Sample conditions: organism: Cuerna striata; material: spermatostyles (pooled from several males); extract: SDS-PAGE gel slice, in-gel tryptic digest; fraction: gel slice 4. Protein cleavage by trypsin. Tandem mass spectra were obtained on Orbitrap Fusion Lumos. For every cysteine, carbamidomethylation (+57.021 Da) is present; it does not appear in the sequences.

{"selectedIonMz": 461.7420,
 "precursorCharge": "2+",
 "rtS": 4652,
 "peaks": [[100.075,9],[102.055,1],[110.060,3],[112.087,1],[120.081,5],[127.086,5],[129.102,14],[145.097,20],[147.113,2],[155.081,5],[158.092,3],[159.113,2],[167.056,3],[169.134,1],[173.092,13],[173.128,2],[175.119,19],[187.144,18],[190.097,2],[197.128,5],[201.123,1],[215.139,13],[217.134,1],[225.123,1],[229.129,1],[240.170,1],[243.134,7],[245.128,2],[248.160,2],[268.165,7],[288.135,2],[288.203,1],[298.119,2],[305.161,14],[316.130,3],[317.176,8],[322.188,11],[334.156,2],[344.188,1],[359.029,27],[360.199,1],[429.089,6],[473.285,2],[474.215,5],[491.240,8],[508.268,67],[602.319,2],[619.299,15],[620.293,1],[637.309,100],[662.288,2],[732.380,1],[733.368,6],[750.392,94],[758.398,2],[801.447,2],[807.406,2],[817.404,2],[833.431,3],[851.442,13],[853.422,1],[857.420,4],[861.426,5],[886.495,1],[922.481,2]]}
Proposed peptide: ATLEWFR
Estimated probability: 0.99
Mods: none
Theoretical neutral mass: 921.4709 Da
Error: -1.5 ppm
Share of listed intensity explained: 78%
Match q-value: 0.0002
Observed mass: 921.469 Da
Residues the ladder does not order: none
What each peak is:
- 102.055: immonium E
- 112.087: immonium R-NH3
- 120.081: immonium F
- 145.097: a2
- 155.081: b2-H2O
- 158.092: y1-NH3
- 173.092: b2
- 175.119: y1
- 187.144: TL-CO internal
- 197.128: TL-H2O internal
- 215.139: TL internal
- 225.123: LE-H2O internal
- 243.134: LE internal
- 268.165: b3-H2O
- 288.135: EW-CO internal
- 298.119: EW-H2O internal
- 305.161: y2-NH3
- 316.130: EW internal
- 322.188: y2
- 334.156: WF internal
- 491.240: y3-NH3
- 508.268: y3
- 619.299: y4-H2O
- 637.309: y4
- 732.380: y5-H2O
- 733.368: y5-NH3
- 750.392: y5
- 833.431: y6-H2O
- 851.442: y6
- 922.481: prec